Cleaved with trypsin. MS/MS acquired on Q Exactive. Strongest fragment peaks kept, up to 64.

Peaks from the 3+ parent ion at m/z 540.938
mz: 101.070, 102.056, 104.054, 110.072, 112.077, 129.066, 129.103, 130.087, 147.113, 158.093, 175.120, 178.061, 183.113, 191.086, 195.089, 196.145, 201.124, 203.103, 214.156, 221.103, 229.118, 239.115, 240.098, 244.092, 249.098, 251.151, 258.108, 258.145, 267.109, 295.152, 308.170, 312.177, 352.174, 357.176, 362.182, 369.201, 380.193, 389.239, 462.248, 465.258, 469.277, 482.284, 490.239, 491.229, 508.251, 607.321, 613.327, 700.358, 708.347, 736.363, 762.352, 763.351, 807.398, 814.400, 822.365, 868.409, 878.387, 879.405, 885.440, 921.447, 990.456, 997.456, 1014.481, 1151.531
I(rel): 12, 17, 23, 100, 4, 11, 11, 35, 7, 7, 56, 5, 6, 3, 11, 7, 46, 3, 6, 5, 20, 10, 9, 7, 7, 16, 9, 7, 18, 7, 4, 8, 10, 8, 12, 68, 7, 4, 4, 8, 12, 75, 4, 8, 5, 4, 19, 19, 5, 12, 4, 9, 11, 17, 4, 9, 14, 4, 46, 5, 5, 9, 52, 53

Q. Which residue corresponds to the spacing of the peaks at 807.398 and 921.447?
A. The gap comes to 114.049. The residue that fits is asparagine (N), residue mass 114.043.

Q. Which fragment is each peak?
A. 175.120 = y1 +R | 312.177 = y2 +H | 369.201 = y3 +G | 482.284 = y4 +L | 613.327 = y5 +M | 700.358 = y6 +S | 814.400 = y7 +N | 885.440 = y8 +A | 1014.481 = y9 +E | 1151.531 = y10 +H | 229.118 = b2 +VE | 357.176 = b3 +Q | 607.321 = b5 +LH | 736.363 = b6 +E | 807.398 = b7 +A | 921.447 = b8 +N | 158.093 = y1-NH3 | 295.152 = y2-NH3 | 352.174 = y3-NH3 | 465.258 = y4-NH3 | 868.409 = y8-NH3 | 997.456 = y9-NH3 | 990.456 = b9-H2O | 201.124 = a2 | 195.089 = internal GH | 239.115 = internal HE-CO | 240.098 = internal EQ-H2O | 249.098 = internal HE-H2O | 251.151 = internal LH | 258.108 = internal EQ | 267.109 = internal HE | 308.170 = internal LGH | 362.182 = internal LHE-H2O | 380.193 = internal LHE | 508.251 = internal EQLH | 101.070 = imm(Q) | 102.056 = imm(E) | 104.054 = imm(M) | 110.072 = imm(H)

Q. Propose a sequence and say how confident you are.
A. VEQLHEANSMLGHR
Chance of being right: 99%

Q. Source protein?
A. Pyruvate, phosphate dikinase (HMPREF9195_01459, A0AA87NQM2, Treponema medium), residues 669 to 682.

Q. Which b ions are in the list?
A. b2, b3, b5, b6, b7 and b8.

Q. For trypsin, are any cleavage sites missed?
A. Missed cleavages: none.

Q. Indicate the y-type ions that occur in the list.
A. y1, y2, y3, y4, y5, y6, y7, y8, y9 and y10.